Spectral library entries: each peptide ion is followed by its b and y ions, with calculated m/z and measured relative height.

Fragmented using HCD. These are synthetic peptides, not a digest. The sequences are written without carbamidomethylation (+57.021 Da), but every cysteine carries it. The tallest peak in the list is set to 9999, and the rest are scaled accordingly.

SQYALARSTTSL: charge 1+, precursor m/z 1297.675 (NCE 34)
450.20 [9999] b4
379.16 [8798] b3
216.10 [6699] b2
790.42 [5698] b7
563.28 [4599] b5
1166.58 [2099] b11
634.32 [1600] b6
664.36 [1600] y6
1079.55 [1500] b10
735.40 [1400] y7
848.48 [1400] y8
919.52 [1300] y9
877.45 [1200] b8
1082.58 [1000] y10

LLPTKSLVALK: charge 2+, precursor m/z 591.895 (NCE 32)
478.81 [9999] y9²⁺
956.61 [3300] y9
758.51 [1400] y7
859.56 [1300] y8
630.42 [1100] y6
147.11 [800] y1
227.18 [800] b2
535.35 [700] y10²⁺
430.28 [600] y8²⁺
260.20 [400] y2
331.23 [400] y3
379.76 [200] y7²⁺
543.39 [200] y5

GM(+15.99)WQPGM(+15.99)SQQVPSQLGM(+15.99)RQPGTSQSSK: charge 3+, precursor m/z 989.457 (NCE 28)
1224.58 [9999] y23²⁺
852.92 [3999] y16²⁺
205.06 [2800] b2
391.14 [2400] b3
519.20 [1200] b4
1216.05 [1200] b22²⁺
791.39 [800] y8
902.45 [800] y17²⁺
966.48 [800] y18²⁺
1074.03 [800] y20²⁺
1176.06 [800] y22²⁺
640.31 [400] y12²⁺
1704.83 [400] y16

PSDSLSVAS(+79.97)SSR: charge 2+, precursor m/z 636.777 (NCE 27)
773.32 [9999] y7
387.15 [6000] b4
300.12 [5497] b3
500.24 [4899] b5
185.09 [4199] b2
1175.49 [4099] y11
1088.46 [3701] y10
262.15 [3601] y2
587.22 [3100] y5
686.29 [2900] y6
973.43 [2600] y9
886.40 [2500] y8
175.12 [2199] y1
757.37 [1899] b8
516.18 [1300] y4

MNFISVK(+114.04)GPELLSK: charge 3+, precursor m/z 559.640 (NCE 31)
743.43 [9999] y7
246.09 [4499] b2
493.29 [4399] y8²⁺
686.41 [3100] y6
985.57 [3100] y8
393.16 [2900] b3
1171.67 [2500] y10
586.34 [2400] y10²⁺
234.14 [1899] y2
716.41 [1800] y12²⁺
542.82 [1400] y9²⁺
642.88 [1300] y11²⁺
343.71 [1000] y6²⁺
147.11 [900] y1
347.23 [900] y3
773.44 [900] y13²⁺
460.31 [600] y4
1084.64 [600] y9
372.22 [400] y7²⁺
506.24 [400] b4
593.28 [400] b5
692.34 [200] b6

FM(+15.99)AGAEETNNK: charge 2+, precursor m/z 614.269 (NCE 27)
933.43 [9999] y9
295.11 [3401] b2
862.39 [3401] y8
366.15 [1400] b3
540.73 [1300] y10²⁺
734.33 [1300] y6
605.29 [1100] y5
805.37 [900] y7
476.25 [700] y4
375.20 [400] y3
261.16 [300] y2
423.17 [300] b4
494.21 [300] b5
623.25 [300] b6
1080.46 [300] y10
147.11 [200] y1
467.22 [100] y9²⁺
752.29 [100] b7

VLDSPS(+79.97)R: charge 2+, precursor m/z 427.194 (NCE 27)
641.23 [9999] y5
213.16 [7597] b2
754.31 [3501] y6
175.12 [3300] y1
526.20 [2700] y4
328.19 [1700] b3
439.17 [700] y3
415.22 [500] b4

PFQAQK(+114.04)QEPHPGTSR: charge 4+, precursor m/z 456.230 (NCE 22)
376.20 [9999] y7²⁺
259.14 [7299] y5²⁺
517.27 [6098] y5
504.75 [4499] y9²⁺
575.62 [4499] y14³⁺
625.82 [4199] y10²⁺
653.32 [3701] b10²⁺
536.26 [3401] b8²⁺
373.19 [2199] b3
444.22 [2199] b4
520.92 [2199] b13³⁺
572.28 [1999] b5
440.72 [1800] y8²⁺
435.88 [1700] b10³⁺
526.60 [1600] y13³⁺
407.71 [1500] b6²⁺
417.55 [1300] y10³⁺
245.13 [1000] b2
460.23 [900] y11³⁺
483.91 [900] y12³⁺
654.33 [900] y6
420.22 [800] y4
471.74 [700] b7²⁺
327.67 [600] y6²⁺
725.36 [600] y12²⁺
751.38 [600] y7
363.20 [300] y3
814.42 [300] b6

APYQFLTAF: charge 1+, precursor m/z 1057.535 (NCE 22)
892.46 [9999] b8
720.37 [8398] b6
821.42 [5698] b7
607.29 [3999] b5
460.22 [2600] b4
726.38 [900] y6
598.32 [500] y5
889.45 [300] y7
986.50 [300] y8
332.16 [100] b3
338.17 [100] y3

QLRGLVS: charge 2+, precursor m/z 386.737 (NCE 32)
568.36 [9999] b5
106.05 [4499] y1
455.27 [1899] b4
667.42 [1400] b6
531.32 [1000] y5
205.12 [900] y2
644.41 [600] y6
284.68 [500] b5²⁺
398.25 [500] b3
228.14 [300] b4²⁺
334.22 [300] b6²⁺

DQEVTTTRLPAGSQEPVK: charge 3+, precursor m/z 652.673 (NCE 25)
742.91 [9999] y14²⁺
856.96 [7402] y16²⁺
792.44 [5497] y15²⁺
244.09 [3501] b2
373.14 [3401] b3
692.38 [2099] y13²⁺
912.48 [1800] y9
456.74 [1000] y9²⁺
472.20 [1000] b4
641.86 [1000] y12²⁺
466.23 [900] b8²⁺
744.39 [400] y7
147.11 [300] y1
522.77 [300] b9²⁺
815.43 [300] y8
1044.53 [300] b9
343.23 [200] y3
573.25 [200] b5
591.34 [200] y11²⁺
931.45 [200] b8
635.33 [100] b12²⁺

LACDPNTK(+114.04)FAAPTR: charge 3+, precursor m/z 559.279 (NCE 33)
662.36 [9999] y6
515.29 [6899] y5
608.83 [6201] y10²⁺
373.22 [5200] y3
444.26 [4799] y4
185.13 [2600] b2
904.50 [1700] y7
1216.64 [1600] y10
1005.55 [1400] y8
460.19 [1100] b4
175.12 [900] y1
345.16 [600] b3
1119.59 [600] y9
452.75 [500] y7²⁺
503.28 [500] y8²⁺
772.33 [500] b7
666.34 [400] y11²⁺
746.35 [400] y12²⁺
781.87 [400] y13²⁺
187.11 [300] y3²⁺
276.17 [200] y2
560.30 [200] y9²⁺
652.31 [200] b11²⁺
671.28 [200] b6
1014.47 [200] b8
1331.67 [200] y11
557.24 [100] b5

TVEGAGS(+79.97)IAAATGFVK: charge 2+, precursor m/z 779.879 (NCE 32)
764.43 [9999] y8
201.12 [7201] b2
693.39 [5898] y7
622.36 [4399] y6
551.32 [3100] y5
450.27 [1999] y4
877.51 [1899] y9
147.11 [1700] y1
1229.59 [1700] y13
246.18 [1500] y2
330.17 [1400] b3
1101.53 [1200] y11
1044.51 [1000] y10
1172.57 [1000] y12
387.19 [900] b4
679.82 [600] y14²⁺
458.22 [500] b5